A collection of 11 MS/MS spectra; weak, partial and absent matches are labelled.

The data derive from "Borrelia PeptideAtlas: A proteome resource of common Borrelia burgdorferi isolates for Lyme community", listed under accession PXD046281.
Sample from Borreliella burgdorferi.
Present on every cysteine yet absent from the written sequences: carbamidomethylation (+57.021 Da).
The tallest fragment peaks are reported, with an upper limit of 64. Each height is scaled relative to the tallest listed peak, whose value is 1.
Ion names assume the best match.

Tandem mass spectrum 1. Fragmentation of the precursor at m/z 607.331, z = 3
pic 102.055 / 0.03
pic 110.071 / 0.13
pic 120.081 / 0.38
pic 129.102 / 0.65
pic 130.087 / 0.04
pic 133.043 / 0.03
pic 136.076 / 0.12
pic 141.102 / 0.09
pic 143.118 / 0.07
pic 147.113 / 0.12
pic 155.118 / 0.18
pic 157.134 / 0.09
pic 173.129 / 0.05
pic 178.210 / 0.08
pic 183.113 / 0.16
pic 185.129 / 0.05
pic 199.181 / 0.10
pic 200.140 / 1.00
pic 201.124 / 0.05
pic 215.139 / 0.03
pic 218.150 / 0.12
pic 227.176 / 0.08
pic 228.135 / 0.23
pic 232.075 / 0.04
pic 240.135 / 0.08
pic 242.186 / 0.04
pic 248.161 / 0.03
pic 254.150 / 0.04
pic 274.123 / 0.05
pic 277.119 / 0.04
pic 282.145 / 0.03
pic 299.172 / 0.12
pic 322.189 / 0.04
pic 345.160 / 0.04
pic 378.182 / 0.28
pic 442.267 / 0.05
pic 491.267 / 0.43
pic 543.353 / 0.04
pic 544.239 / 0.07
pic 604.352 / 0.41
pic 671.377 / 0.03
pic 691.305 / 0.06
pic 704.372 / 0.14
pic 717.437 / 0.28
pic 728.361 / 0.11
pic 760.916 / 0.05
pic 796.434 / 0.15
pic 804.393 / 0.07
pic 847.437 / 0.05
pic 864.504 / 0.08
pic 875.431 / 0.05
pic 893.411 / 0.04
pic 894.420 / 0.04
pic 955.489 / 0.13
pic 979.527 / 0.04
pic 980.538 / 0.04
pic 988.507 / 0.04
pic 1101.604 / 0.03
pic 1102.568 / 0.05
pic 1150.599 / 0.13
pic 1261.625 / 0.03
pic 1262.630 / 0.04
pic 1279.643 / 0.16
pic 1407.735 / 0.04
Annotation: 147.113 is y_1, 218.150 is y_2, 378.182 is y_3, 491.267 is y_4, 604.352 is y_5, 717.437 is y_6, 864.504 is y_7, 979.527 is y_8, 1150.599 is y_10, 1279.643 is y_11, 1407.735 is y_12, 704.372 is y_12++, 760.916 is y_13++, 796.434 is y_14++, 228.135 is b_2, 299.172 is b_3, 955.489 is b_9, 1102.568 is b_10, 129.102 is y_1-H2O, 130.087 is y_1-NH3, 201.124 is y_2-NH3, 1261.625 is y_11-H2O, 282.145 is b_3-NH3, 200.140 is a_2, 157.134 is int IA-CO, 185.129 is int IA, 199.181 is int LI-CO, 227.176 is int LI, 232.075 is int CA, 242.186 is int LK, 274.123 is int LC, 345.160 is int LCA, 442.267 is int ALKE, 102.055 is E immonium, 120.081 is F immonium, 133.043 is C(cam) immonium, 980.538 is y_8 isotope, 1262.630 is y_11-H2O isotope
Peptide call: NIALKEGNDFLILCAK with an M+1 precursor
Estimated confidence: very strong
Theoretical neutral mass: 1817.9710 Da
Measured neutral mass: 1818.971 Da (M+1 peak)

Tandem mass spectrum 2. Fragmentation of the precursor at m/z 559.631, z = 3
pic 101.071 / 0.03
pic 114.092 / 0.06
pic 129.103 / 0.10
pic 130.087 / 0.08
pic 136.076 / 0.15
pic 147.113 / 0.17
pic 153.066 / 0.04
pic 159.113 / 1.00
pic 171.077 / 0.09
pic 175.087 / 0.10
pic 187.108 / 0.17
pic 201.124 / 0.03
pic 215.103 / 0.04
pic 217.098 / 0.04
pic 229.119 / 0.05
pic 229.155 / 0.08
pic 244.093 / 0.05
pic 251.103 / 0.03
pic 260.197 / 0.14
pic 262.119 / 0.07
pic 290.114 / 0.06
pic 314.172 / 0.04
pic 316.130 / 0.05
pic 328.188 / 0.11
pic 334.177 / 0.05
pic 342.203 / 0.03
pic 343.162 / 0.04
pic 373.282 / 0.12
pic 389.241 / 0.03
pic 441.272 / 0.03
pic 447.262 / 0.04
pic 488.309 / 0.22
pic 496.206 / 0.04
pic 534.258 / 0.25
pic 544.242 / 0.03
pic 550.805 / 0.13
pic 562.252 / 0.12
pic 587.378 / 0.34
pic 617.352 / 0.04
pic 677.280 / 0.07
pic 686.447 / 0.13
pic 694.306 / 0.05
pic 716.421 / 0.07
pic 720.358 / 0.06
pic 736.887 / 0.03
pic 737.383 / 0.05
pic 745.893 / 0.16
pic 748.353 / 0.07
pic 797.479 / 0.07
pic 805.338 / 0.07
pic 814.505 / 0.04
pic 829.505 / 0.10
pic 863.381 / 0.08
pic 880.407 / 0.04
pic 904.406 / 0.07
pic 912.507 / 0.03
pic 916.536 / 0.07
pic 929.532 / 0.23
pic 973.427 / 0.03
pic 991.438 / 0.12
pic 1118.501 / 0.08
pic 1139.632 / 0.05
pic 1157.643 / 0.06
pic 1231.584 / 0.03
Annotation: no ion series assigned
Peptide call: unassigned
Measured neutral mass: 1675.871 Da

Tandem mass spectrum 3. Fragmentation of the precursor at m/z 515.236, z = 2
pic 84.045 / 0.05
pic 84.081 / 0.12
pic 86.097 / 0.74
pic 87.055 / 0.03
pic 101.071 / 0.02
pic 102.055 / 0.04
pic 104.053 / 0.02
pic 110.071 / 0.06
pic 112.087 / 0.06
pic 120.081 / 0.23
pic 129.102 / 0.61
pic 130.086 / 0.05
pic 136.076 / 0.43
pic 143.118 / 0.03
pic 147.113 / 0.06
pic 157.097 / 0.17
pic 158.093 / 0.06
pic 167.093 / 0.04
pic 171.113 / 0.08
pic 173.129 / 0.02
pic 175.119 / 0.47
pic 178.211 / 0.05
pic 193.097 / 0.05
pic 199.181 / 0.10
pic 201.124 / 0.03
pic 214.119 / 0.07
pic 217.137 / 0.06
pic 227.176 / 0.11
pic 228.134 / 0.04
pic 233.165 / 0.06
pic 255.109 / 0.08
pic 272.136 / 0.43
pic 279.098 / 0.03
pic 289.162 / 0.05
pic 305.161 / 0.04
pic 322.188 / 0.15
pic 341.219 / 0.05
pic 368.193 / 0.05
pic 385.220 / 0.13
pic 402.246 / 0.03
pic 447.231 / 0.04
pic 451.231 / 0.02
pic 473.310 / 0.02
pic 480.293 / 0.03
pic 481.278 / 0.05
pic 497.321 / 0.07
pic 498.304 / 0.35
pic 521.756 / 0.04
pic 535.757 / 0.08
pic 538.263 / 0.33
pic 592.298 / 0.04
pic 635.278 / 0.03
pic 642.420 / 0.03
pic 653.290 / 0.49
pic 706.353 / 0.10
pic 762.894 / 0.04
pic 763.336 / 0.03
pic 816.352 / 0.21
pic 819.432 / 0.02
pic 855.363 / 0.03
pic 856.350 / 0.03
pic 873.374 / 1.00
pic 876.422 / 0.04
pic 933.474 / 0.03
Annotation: 175.119 is y_1, 322.188 is y_2, 451.231 is y_3, 538.263 is y_4, 653.290 is y_5, 816.352 is y_6, 873.374 is y_7, 158.093 is y_1-NH3, 305.161 is y_2-NH3, 635.278 is y_5-H2O, 855.363 is y_7-H2O, 856.350 is y_7-NH3, 279.098 is int YD, 84.045 is E-H2O immonium, 86.097 is L/I immonium, 102.055 is E immonium, 112.087 is R-NH3 immonium, 120.081 is F immonium, 136.076 is Y immonium
Peptide call: [Acetyl]-LGYDSEFR with an M+1 precursor
Estimated confidence: strong
Theoretical neutral mass: 1027.4611 Da
Measured neutral mass: 1028.457 Da (M+1 peak)

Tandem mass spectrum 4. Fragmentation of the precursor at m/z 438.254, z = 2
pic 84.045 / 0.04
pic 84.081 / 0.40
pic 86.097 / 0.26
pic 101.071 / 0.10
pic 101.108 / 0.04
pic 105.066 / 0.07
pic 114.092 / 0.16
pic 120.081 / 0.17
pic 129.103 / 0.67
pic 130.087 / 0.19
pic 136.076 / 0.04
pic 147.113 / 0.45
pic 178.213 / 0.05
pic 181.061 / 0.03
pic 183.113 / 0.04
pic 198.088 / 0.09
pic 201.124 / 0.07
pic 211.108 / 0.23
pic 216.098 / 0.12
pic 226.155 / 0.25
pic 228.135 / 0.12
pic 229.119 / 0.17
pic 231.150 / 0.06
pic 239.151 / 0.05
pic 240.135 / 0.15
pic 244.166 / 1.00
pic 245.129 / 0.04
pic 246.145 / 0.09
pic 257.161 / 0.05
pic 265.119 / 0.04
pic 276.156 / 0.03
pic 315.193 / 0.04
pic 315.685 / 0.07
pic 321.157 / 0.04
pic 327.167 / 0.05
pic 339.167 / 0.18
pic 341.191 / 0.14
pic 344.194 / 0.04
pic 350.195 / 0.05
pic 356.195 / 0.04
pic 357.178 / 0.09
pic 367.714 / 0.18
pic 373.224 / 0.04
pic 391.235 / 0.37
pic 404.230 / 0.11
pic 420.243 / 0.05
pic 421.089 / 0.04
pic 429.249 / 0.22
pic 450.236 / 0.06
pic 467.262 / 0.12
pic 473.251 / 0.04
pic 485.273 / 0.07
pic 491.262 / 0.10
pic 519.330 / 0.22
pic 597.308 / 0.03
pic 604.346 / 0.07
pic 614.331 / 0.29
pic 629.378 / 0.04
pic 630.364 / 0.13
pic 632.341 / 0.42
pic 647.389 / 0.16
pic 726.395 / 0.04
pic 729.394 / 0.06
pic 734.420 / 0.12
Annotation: 147.113 is y_1, 244.166 is y_2, 391.235 is y_3, 647.389 is y_6, 229.119 is b_2, 485.273 is b_5, 632.341 is b_6, 729.394 is b_7, 129.103 is y_1-H2O, 130.087 is y_1-NH3, 226.155 is y_2-H2O, 373.224 is y_3-H2O, 630.364 is y_6-NH3, 315.685 is y_6-NH3++, 211.108 is b_2-H2O, 467.262 is b_5-H2O, 614.331 is b_6-H2O, 356.195 is b_7-H2O++, 201.124 is a_2, 604.346 is a_6, 429.249 is prec-H2O++, 245.129 is int FP, 257.161 is int KGA, 404.230 is int KGAF, 84.081 is K-NH3 immonium, 86.097 is L/I immonium, 101.108 is K immonium, 120.081 is F immonium
Peptide call: N[Deamidated]IKGAFPK
Estimated confidence: very strong
Theoretical neutral mass: 874.4913 Da
Measured neutral mass: 874.493 Da

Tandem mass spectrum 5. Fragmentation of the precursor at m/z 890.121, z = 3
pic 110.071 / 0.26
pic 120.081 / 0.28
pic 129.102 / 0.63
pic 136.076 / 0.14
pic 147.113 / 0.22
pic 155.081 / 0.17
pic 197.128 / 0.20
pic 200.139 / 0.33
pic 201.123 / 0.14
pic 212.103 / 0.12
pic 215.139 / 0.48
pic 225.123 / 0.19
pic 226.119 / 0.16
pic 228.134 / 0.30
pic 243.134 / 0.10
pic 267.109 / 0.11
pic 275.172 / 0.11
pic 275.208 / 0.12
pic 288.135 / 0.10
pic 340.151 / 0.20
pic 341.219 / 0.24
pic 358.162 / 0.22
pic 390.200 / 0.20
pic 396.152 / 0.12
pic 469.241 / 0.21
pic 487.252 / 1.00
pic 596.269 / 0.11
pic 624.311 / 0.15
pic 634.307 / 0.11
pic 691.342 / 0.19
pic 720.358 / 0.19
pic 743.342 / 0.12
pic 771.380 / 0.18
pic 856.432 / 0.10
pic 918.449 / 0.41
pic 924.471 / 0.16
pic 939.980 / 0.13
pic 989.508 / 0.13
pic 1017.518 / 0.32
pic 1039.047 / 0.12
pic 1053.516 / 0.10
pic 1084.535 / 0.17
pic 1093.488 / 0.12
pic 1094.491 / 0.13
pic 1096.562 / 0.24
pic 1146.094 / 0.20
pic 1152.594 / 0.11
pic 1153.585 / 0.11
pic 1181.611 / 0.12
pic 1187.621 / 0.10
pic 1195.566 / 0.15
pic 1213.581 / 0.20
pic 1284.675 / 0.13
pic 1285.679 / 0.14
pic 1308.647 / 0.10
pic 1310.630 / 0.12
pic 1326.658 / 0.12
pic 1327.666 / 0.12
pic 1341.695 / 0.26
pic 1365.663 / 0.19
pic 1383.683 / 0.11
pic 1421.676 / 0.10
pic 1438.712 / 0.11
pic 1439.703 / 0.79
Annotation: 147.113 is y_1, 275.172 is y_3, 390.200 is y_4, 487.252 is y_5, 624.311 is y_6, 771.380 is y_7, 918.449 is y_8, 1017.518 is y_9, 1187.621 is y_11, 1284.675 is y_12, 1341.695 is y_13, 243.134 is b_2, 358.162 is b_3, 1084.535 is b_9, 1213.581 is b_10, 1326.658 is b_11, 1383.683 is b_12, 129.102 is y_1-H2O, 200.139 is y_2-H2O, 201.123 is y_2-NH3, 225.123 is b_2-H2O, 340.151 is b_3-H2O, 469.241 is b_8-H2O++, 1195.566 is b_10-H2O, 1308.647 is b_11-H2O, 1365.663 is b_12-H2O, 939.980 is b_17-H2O++, 215.139 is a_2, 155.081 is int GP, 212.103 is int GPG, 267.109 is int HE, 396.152 is int HEE, 110.071 is H immonium, 120.081 is F immonium, 1285.679 is y_12 isotope, 1327.666 is b_11 isotope
Peptide call: ELDLFSIHEEIGPGLVFFHPN[Deamidated]GAK with an M+1 precursor
Estimated confidence: very strong
Theoretical neutral mass: 2666.3381 Da
Measured neutral mass: 2667.341 Da (M+1 peak)

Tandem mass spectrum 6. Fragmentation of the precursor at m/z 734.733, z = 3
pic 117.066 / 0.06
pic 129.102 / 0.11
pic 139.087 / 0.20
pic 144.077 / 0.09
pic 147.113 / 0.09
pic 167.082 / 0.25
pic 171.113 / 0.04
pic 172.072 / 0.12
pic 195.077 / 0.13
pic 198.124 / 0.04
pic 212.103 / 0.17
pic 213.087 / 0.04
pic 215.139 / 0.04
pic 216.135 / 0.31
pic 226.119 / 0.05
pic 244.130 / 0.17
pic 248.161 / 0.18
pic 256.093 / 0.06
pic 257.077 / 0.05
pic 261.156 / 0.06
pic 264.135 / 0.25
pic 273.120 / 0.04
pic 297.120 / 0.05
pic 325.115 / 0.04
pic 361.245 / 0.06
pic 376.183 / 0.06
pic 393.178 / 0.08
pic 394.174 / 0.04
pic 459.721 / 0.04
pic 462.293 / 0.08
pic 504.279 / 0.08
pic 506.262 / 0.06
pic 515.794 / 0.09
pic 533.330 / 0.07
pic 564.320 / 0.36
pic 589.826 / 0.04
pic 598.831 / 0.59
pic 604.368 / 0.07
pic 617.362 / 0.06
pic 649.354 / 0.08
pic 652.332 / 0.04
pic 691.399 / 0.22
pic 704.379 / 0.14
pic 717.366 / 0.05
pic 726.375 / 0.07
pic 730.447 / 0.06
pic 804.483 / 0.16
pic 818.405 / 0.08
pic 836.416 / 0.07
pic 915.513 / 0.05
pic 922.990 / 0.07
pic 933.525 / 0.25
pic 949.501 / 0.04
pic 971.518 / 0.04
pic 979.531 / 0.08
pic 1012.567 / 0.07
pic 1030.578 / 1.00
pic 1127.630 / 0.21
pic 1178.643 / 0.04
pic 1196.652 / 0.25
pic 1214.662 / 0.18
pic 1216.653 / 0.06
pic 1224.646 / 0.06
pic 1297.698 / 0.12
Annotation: no ion series assigned
Peptide call: unassigned
Measured neutral mass: 2201.177 Da

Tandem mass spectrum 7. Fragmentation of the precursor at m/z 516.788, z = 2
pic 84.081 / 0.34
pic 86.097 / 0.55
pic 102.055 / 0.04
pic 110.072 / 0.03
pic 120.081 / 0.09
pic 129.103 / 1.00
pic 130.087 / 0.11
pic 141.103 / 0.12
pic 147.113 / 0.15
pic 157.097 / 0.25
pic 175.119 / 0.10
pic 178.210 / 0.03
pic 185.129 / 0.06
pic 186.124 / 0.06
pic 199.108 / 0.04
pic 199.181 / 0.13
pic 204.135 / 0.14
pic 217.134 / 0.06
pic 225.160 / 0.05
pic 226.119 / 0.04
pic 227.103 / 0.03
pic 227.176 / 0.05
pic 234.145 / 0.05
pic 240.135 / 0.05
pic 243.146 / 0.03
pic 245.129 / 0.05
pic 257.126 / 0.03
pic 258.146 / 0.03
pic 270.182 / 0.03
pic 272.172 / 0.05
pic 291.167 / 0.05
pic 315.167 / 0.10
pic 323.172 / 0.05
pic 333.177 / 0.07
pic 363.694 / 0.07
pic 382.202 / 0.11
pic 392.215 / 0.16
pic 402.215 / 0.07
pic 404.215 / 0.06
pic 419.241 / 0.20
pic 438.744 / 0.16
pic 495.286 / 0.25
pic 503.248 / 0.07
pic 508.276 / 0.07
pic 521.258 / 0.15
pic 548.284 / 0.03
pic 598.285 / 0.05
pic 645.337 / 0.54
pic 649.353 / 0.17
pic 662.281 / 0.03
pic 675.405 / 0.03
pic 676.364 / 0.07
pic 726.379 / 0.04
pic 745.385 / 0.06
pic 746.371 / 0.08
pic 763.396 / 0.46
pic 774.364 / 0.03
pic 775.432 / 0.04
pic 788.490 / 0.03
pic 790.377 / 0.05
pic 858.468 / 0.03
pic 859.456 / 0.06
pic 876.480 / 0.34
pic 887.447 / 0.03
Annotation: 147.113 is y_1, 234.145 is y_2, 291.167 is y_3, 392.215 is y_4, 521.258 is y_5, 649.353 is y_6, 763.396 is y_7, 382.202 is y_7++, 876.480 is y_8, 438.744 is y_8++, 129.103 is y_1-H2O, 130.087 is y_1-NH3, 503.248 is y_5-H2O, 745.385 is y_7-H2O, 746.371 is y_7-NH3, 858.468 is y_8-H2O, 859.456 is y_8-NH3, 84.081 is K-NH3 immonium, 86.097 is L/I immonium, 102.055 is E immonium
Peptide call: [Acetyl]-ILNKETGSK with an M+1 precursor
Estimated confidence: strong
Theoretical neutral mass: 1030.5659 Da
Measured neutral mass: 1031.561 Da (M+1 peak)

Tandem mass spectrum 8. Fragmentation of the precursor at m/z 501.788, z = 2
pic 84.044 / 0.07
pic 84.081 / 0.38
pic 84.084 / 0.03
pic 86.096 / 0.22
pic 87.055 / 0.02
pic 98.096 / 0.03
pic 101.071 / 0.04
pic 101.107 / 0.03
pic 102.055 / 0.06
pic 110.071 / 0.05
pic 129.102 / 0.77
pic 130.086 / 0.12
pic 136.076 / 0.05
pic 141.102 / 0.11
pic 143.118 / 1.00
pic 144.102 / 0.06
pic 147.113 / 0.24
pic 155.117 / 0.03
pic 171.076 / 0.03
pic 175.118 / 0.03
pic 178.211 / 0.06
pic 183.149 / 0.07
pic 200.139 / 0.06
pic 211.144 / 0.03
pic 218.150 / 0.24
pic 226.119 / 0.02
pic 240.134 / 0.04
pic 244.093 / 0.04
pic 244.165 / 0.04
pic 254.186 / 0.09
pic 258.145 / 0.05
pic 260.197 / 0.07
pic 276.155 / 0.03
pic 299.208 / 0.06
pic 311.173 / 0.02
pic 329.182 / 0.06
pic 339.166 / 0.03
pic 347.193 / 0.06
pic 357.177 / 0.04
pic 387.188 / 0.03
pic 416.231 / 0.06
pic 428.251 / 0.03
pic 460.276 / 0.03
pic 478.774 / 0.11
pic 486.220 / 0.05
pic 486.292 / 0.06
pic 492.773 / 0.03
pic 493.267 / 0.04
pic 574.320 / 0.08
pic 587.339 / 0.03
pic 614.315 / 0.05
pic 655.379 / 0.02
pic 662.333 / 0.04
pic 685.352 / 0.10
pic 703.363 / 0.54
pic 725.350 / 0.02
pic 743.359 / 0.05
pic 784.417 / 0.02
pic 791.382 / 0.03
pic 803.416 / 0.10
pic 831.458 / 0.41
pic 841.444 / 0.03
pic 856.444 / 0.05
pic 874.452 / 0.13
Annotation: no ion series assigned
Peptide call: none found
Measured neutral mass: 1001.561 Da

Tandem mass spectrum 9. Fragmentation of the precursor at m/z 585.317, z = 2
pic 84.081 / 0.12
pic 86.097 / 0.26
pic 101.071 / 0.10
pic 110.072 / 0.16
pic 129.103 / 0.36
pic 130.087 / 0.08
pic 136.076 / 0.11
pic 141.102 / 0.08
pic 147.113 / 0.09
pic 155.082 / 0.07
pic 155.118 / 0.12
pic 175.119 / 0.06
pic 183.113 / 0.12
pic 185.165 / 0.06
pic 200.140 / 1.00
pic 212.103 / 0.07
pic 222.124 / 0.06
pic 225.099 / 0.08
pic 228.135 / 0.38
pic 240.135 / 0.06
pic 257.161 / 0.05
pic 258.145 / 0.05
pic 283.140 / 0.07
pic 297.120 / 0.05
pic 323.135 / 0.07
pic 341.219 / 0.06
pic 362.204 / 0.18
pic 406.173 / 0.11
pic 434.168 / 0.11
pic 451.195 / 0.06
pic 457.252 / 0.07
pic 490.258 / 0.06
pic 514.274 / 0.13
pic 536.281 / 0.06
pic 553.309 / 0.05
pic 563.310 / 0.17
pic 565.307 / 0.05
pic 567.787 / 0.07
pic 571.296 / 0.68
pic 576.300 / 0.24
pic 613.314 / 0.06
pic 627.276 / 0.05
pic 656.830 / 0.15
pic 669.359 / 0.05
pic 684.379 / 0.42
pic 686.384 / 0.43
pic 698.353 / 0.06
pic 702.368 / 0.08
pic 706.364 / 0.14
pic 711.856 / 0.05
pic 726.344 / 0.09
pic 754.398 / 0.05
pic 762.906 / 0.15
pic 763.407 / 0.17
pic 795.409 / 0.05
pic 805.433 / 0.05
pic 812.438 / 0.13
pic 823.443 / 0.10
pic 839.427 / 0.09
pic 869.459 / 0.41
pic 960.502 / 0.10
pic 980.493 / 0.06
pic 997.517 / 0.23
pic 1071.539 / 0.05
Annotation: no ion series assigned
Peptide call: unidentified
Measured neutral mass: 1168.619 Da

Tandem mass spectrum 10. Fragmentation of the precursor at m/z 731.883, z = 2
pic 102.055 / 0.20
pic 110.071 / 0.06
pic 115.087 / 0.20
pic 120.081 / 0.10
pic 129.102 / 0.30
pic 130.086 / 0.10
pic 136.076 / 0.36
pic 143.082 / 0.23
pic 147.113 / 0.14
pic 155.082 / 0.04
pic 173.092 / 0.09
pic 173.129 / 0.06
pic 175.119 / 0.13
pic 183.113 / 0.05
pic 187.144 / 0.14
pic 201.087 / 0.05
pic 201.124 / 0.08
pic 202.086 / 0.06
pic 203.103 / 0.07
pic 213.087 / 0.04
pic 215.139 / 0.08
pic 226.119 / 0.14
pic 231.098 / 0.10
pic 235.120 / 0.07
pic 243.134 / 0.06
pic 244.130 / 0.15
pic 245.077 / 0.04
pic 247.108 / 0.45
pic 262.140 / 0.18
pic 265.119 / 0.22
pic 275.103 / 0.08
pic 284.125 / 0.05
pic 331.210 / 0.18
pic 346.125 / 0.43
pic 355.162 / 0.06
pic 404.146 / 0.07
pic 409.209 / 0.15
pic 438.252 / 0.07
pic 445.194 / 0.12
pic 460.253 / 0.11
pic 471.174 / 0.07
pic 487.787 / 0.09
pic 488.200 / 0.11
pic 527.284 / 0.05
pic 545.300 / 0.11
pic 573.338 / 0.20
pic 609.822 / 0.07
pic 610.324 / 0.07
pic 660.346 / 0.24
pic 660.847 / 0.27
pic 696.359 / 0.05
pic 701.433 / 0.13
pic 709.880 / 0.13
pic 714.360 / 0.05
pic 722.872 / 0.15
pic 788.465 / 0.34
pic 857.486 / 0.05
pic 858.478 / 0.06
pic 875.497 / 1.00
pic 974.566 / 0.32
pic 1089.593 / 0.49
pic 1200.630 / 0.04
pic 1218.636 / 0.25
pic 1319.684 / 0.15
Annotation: 175.119 is y_1, 331.210 is y_3, 460.253 is y_4, 573.338 is y_5, 701.433 is y_6, 788.465 is y_7, 875.497 is y_8, 438.252 is y_8++, 974.566 is y_9, 487.787 is y_9++, 1089.593 is y_10, 545.300 is y_10++, 1218.636 is y_11, 609.822 is y_11++, 1319.684 is y_12, 660.346 is y_12++, 243.134 is b_2, 857.486 is y_8-H2O, 858.478 is y_8-NH3, 1200.630 is y_11-H2O, 215.139 is a_2, 203.103 is int TE-CO, 213.087 is int TE-H2O, 231.098 is int TE, 245.077 is int ED, 346.125 is int TED, 445.194 is int TEDV, 102.055 is E immonium, 610.324 is y_11++ isotope, 660.847 is y_12++ isotope
Peptide call: [Acetyl]-VTEDVSSKLEGVR with an M+2 precursor
Estimated confidence: strong
Theoretical neutral mass: 1459.7518 Da
Measured neutral mass: 1461.751 Da (M+2 peak)

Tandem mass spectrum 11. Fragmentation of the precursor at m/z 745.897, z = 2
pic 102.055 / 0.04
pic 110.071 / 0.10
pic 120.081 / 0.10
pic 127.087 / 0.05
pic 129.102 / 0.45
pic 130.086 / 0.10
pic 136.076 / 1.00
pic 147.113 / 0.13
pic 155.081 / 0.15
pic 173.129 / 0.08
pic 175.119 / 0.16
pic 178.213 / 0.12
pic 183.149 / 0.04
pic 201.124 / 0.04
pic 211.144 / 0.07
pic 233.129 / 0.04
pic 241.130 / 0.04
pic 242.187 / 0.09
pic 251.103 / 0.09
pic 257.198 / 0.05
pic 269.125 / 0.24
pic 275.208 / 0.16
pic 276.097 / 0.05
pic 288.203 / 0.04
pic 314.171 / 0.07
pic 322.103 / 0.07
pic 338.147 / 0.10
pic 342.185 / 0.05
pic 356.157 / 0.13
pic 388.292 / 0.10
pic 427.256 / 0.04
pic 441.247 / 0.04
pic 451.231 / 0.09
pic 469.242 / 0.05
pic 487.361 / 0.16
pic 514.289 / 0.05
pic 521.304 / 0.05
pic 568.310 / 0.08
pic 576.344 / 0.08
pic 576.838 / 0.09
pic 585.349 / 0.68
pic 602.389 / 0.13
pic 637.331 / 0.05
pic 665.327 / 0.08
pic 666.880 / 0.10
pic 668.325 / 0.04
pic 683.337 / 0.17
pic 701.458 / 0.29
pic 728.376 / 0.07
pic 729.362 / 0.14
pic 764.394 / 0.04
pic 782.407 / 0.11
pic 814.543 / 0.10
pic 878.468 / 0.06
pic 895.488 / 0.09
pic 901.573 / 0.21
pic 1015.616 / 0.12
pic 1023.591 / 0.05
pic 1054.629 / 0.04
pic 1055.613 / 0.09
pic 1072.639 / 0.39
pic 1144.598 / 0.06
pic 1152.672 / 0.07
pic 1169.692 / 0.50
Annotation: 147.113 is y_1, 275.208 is y_2, 388.292 is y_3, 487.361 is y_4, 602.389 is y_5, 701.458 is y_6, 814.543 is y_7, 901.573 is y_8, 1015.616 is y_9, 1072.639 is y_10, 1169.692 is y_11, 585.349 is y_11++, 666.880 is y_12++, 129.102 is y_1-H2O, 130.086 is y_1-NH3, 257.198 is y_2-H2O, 1054.629 is y_10-H2O, 1055.613 is y_10-NH3, 1152.672 is y_11-NH3, 576.344 is y_11-H2O++, 576.838 is y_11-NH3++, 127.087 is int PG-CO, 155.081 is int PG, 173.129 is int SI-CO, 201.124 is int SI, 242.187 is int LK, 269.125 is int PGN, 314.171 is int VDV, 356.157 is int PGNS, 427.256 is int IVDV, 469.242 is int PGNSI, 568.310 is int PGNSIV, 136.076 is Y immonium
Peptide call: [Acetyl]-DYPGNSIVDVLKK with an M+1 precursor
Estimated confidence: very strong
Theoretical neutral mass: 1488.7824 Da
Measured neutral mass: 1489.779 Da (M+1 peak)